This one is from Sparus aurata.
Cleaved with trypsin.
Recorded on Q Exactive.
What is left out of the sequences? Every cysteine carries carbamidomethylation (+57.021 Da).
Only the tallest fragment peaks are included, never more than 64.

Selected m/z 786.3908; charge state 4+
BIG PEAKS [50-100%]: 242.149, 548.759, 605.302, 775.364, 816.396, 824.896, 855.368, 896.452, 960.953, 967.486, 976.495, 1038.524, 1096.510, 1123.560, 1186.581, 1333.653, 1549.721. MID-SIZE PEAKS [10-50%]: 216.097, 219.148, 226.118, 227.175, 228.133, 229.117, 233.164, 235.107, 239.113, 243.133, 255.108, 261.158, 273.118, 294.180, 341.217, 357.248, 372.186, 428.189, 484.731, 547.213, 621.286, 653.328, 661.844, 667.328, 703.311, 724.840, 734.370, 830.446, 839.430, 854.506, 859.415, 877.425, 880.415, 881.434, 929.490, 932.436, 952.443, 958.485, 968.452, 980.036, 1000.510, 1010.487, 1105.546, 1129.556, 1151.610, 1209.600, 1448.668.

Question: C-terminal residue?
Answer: That is phenylalanine (F).

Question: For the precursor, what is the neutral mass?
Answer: 3141.534 Da, obtained as 4 × (m/z − 1.00728).

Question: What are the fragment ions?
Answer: 547.213 is y4, 703.311 is y5, 235.107 is y5(3+), 816.396 is y6, 1000.510 is y8, 1129.556 is y9, 1186.581 is y10, 1333.653 is y11, 667.328 is y11(2+), 1448.668 is y12, 724.840 is y12(2+), 1549.721 is y13, 775.364 is y13(2+), 824.896 is y14(2+), 932.436 is y16(2+), 960.953 is y17(2+), 1010.487 is y18(2+), 243.133 is b2, 877.425 is b7, 976.495 is b8, 1123.560 is b9, 880.415 is y15-NH3(2+), 952.443 is y17-NH3(2+), 859.415 is b7-H2O, 958.485 is b8-H2O, 1105.546 is b9-H2O, 216.097 is int SQ, 227.175 is int IL, 228.133 is int QV, 229.117 is int LD, 255.108 is int GSQ-H2O, 273.118 is int GSQ, 372.186 is int VGSQ

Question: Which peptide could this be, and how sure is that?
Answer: EILDKYDVFVGSQVTDFGEALLRHDEF (confident, 99%)